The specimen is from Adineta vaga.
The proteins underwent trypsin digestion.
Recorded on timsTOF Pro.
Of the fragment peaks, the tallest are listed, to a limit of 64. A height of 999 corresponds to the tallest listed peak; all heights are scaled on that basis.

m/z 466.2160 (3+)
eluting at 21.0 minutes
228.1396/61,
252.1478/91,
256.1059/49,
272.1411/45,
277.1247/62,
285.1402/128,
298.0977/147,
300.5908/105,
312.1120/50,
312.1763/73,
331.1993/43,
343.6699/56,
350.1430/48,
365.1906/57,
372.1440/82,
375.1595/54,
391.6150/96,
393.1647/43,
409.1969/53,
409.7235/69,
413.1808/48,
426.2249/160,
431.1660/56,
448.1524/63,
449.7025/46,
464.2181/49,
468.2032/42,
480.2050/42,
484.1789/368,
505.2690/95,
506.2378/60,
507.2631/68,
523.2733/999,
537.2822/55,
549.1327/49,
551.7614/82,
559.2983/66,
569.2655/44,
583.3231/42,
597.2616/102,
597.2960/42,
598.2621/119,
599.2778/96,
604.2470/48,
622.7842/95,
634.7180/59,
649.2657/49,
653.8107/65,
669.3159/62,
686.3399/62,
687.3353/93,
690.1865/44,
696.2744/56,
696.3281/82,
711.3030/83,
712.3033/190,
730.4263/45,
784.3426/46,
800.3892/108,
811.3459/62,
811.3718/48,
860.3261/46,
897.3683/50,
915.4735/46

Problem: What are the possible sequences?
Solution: HC(+57.02)WLNYPNHR [0.99]

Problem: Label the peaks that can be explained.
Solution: y4 = 523.2733, b3 = 484.1789, y3 = 426.2249, b2 = 298.0977, y6 = 800.3892, b4 = 597.2616, b5 = 711.3030, y2 = 312.1763, y5-NH3 = 669.3159, y5 = 686.3399, y4-NH3 = 506.2378, y5^2 = 343.6699, y3-NH3 = 409.1969, a4 = 569.2655